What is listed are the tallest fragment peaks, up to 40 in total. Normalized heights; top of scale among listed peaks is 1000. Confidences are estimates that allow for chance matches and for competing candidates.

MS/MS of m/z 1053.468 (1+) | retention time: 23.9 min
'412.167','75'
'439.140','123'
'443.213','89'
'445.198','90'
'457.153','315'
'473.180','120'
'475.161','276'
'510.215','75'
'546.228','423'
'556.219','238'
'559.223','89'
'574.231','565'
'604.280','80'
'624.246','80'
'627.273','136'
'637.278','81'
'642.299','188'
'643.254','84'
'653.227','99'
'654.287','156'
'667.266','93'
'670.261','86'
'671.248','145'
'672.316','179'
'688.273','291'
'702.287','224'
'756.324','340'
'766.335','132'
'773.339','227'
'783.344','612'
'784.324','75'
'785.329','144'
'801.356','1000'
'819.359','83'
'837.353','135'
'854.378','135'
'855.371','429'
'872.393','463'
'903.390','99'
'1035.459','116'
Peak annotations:
m/z 475.161: b4
m/z 574.231: b5
m/z 688.273: b6
m/z 801.356: b7
m/z 872.393: b8
m/z 457.153: b4-H2O
m/z 556.219: b5-H2O
m/z 670.261: b6-H2O
m/z 671.248: b6-NH3
m/z 783.344: b7-H2O
m/z 784.324: b7-NH3
m/z 854.378: b8-H2O
m/z 855.371: b8-NH3
m/z 546.228: a5
m/z 1035.459: precursor-H2O
Candidates:
#1 ETEDVNLAY (near certain)
Elemental formula: C45H68N10O19
Monoisotopic mass: 1052.4662 Da
Matched intensity: 62%
Bond coverage: 5 of 8
Precursor neutral mass: 1052.461 Da
Order not shown by the fragments: E1-D4

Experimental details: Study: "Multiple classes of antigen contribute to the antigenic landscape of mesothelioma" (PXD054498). Origin (species): Homo sapiens. The study maps the HLA class I immunopeptidome of mesothelioma to find candidate vaccine antigens such as cancer-testis antigens, endogenous retrovirus peptides and modified peptides. This deposit holds four pleural effusion cell samples, one per patient with epithelioid mesothelioma, each analysed once; there is no control group. Sample details: material: pleural effusion cells; clinical group: epithelioid malignant pleural mesothelioma; extract: HLA class I peptides (W6/32 immunoprecipitation). The peptides went into the measurement without being digested by a protease. Data were collected on Bruker Daltonics timsTOF series.